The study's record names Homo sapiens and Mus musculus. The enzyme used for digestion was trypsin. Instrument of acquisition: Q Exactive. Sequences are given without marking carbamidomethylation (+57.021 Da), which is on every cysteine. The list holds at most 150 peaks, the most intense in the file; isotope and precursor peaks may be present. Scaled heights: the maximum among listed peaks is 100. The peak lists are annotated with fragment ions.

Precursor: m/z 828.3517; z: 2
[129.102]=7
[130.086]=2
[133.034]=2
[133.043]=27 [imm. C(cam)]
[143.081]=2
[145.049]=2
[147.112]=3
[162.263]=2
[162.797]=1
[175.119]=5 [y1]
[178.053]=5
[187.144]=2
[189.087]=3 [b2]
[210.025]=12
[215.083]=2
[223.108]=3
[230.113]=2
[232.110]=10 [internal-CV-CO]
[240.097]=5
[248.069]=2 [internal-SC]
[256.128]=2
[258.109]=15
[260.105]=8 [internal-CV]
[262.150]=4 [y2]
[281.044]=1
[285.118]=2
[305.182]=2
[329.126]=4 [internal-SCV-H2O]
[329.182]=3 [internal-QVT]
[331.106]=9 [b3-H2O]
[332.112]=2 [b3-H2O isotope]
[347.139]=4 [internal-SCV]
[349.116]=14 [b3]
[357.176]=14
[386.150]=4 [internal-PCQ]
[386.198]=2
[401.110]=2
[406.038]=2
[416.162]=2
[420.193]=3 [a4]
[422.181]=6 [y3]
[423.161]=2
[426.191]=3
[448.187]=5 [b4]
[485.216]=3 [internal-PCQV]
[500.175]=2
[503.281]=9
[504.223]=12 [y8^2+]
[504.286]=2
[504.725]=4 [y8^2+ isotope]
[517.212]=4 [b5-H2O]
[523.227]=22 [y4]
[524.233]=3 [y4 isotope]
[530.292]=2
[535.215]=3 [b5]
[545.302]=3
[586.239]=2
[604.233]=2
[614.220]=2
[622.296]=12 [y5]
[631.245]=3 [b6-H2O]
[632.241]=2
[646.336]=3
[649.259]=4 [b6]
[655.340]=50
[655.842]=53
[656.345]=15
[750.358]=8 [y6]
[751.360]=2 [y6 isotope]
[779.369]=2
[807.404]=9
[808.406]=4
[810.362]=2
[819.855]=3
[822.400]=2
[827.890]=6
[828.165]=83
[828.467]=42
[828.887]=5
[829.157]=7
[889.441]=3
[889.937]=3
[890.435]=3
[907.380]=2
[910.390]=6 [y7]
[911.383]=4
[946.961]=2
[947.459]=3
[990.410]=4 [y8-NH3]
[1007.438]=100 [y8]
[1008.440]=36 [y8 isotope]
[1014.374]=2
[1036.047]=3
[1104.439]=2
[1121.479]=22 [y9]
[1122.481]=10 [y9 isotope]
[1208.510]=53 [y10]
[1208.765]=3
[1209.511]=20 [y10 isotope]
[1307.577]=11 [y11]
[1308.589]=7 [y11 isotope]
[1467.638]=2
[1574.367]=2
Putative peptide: TSCVSNPCQVTCSR
Estimated confidence: 0.99
Elemental formula: C62H106N22O25S3 | Mass error: +1.6 ppm | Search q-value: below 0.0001 | From protein: Keratin-associated protein 11-1 (KRTAP11-1, Q8IUC1) | Position in protein: 74-87 | Observed mass: 1654.689 Da